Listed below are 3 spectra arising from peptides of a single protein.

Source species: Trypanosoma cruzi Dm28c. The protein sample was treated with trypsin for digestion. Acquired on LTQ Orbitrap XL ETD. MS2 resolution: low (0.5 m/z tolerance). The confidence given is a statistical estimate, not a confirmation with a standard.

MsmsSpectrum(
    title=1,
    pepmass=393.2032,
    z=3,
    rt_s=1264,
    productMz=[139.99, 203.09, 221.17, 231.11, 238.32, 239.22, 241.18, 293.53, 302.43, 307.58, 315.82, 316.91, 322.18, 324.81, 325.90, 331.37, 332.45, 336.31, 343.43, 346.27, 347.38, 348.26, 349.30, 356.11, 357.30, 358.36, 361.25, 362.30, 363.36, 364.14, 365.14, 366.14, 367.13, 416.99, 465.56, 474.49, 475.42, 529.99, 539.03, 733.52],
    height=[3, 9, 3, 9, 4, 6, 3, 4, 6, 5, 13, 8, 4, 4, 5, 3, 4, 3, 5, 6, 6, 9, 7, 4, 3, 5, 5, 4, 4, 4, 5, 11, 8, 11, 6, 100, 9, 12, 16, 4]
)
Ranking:
1. TEDVEESIKK - 0.99
Peak identities:
a(2): 203.09
b(2): 231.11
b(3): 346.27
y(7)(2+): 416.99
y(8)(2+): 474.49
y(9)-H2O(2+): 529.99
y(9)(2+): 539.03
y(6): 733.52

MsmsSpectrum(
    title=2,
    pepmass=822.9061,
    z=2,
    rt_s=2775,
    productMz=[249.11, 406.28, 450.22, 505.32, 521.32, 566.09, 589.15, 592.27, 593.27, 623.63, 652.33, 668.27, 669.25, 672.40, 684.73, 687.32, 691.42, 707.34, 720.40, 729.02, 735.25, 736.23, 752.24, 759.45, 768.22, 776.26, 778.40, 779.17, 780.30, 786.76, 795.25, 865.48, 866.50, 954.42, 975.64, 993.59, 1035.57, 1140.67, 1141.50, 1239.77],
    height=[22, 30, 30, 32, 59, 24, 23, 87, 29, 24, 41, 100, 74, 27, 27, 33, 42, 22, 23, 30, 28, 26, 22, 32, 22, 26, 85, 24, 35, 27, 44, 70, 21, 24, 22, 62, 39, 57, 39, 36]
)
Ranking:
1. YIEVFQSSVAAM(+15.99)QR - 0.99
Peak identities:
a(2): 249.11
b(3): 406.28
y(3): 450.22
b(4): 505.32
y(4): 521.32
y(5): 592.27
y(5) 13C: 593.27
b(5): 652.33
y(6): 691.42
y(7): 778.40
b(6): 780.30
y(8): 865.48
y(8) 13C: 866.50
b(8): 954.42
y(9): 993.59
b(9)-H2O: 1035.57
y(10): 1140.67
y(10) 13C: 1141.50
y(11): 1239.77

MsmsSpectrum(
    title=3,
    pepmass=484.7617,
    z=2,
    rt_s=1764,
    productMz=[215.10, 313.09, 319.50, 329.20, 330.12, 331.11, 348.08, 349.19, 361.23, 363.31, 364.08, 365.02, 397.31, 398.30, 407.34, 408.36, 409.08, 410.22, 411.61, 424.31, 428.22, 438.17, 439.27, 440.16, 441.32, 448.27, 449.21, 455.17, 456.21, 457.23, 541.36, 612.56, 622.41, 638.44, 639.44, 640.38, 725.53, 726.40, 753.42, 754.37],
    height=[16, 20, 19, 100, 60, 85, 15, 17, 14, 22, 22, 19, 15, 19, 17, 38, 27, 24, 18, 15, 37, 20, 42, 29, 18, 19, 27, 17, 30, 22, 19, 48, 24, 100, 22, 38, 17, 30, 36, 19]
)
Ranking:
1. AGDSPLVGPR - 0.99
Peak identities:
b(4)-H2O: 313.09
y(3): 329.20
b(4): 331.11
y(7)(2+): 363.31
b(5) or y(4): 428.22
y(5): 541.36
b(7)-H2O: 622.41
y(6): 638.44
y(6) 13C: 639.44
b(7): 640.38
y(7): 725.53

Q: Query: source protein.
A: Heterogeneous nuclear ribonucleoprotein H/F (TCDM_07178, V5BF44).

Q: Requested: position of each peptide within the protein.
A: TEDVEESIKK (78-87), AGDSPLVGPR (222-231), YIEVFQSSVAAMQR (384-397).

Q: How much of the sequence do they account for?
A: 34 of its 424 residues (8%).